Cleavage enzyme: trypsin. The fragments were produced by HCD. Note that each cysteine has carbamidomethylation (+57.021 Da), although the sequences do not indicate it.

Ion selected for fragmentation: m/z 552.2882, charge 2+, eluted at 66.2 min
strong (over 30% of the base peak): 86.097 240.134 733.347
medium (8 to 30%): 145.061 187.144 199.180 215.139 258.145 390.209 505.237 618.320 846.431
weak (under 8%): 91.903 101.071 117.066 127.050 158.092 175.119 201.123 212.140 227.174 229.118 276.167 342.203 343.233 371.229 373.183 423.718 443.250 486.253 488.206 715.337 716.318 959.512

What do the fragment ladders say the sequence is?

Neutral precursor mass: 1102.562 Da, from m/z 552.2882 at charge 2+.

y ions, from the C-terminus, starting at water plus a proton (19.018):
y1 175.119: +156.101 = R
y2 276.167: +101.048 = T
y3 390.209: +114.042 = N
y4 505.237: +115.028 = D
y5 618.320: +113.083 = L/I
y6 733.347: +115.027 = D
y7 846.431: +113.084 = L/I
y8 959.512: +113.081 = L/I
From the end of the y ladder to the whole peptide (MH+): 144.06 = a gap consistent with G + S

The b series goes from the N-terminus, and its starting value is a proton (1.007):
b ion 145.061: +144.054 = a gap consistent with G + S
b ion 258.145: +113.084 = L/I
b ion 371.229: +113.084 = L/I
b ion 486.253: +115.024 = D

From these steps alone: [gap 144.054]LLDLDNTR. L stands for leucine or isoleucine, which have the same mass.

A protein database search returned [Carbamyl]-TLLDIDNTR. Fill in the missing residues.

144.054: [Carbamyl]-T, 144.053 by calculation
Whole peptide: calculated 1102.562 Da, measured 1102.562.

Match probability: 0.99
Peak identities: L/I immonium (86.097), a1 (117.066), b1 (145.061), y1-NH3 (158.092), y1 (175.119), int LL-CO (199.180), int LD-CO (201.123), int LL (227.174), int LD (229.118), b2-H2O (240.134), b2 (258.145), y2 (276.167), int LLD (342.203), a3 (343.233), b3 (371.229), y3-NH3 (373.183), y3 (390.209), y7 2+ (423.718), b4 (486.253), y4-NH3 (488.206), y4 (505.237), y5 (618.320), y6-H2O (715.337), y6-NH3 (716.318), y6 (733.347), y7 (846.431), y8 (959.512)